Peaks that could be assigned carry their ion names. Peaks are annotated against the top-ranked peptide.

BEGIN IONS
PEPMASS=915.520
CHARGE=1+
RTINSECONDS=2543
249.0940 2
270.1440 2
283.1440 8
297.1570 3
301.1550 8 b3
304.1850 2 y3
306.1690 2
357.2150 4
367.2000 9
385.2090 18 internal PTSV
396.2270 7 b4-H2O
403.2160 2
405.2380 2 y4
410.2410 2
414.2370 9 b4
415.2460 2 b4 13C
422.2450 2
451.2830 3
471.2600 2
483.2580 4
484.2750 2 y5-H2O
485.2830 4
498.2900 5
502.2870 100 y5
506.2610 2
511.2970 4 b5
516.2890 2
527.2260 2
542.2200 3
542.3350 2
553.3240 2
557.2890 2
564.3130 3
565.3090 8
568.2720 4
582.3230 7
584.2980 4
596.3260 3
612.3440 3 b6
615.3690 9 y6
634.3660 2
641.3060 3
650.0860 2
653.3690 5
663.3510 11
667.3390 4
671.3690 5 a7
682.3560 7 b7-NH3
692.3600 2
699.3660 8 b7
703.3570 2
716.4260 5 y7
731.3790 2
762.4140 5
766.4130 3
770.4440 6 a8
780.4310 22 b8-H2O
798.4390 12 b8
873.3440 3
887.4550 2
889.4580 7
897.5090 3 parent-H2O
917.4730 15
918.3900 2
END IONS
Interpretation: AQTLPTSVV (99%)
Modified residues: none
Chemical formula: C40H70N10O14
Monoisotopic mass: 914.5073 Da
Explained intensity: 59%
Cleavages seen: 7 of 8
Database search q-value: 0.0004
Protein match: Spectrin beta chain, non-erythrocytic 1 (SPTBN1, Q01082)
Position in protein: 2326-2334
Taxon: Homo sapiens
Neutral mass: 914.513 Da

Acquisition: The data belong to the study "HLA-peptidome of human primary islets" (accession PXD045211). Organism: Homo sapiens. Protease: none. The spectra were recorded on timsTOF SCP.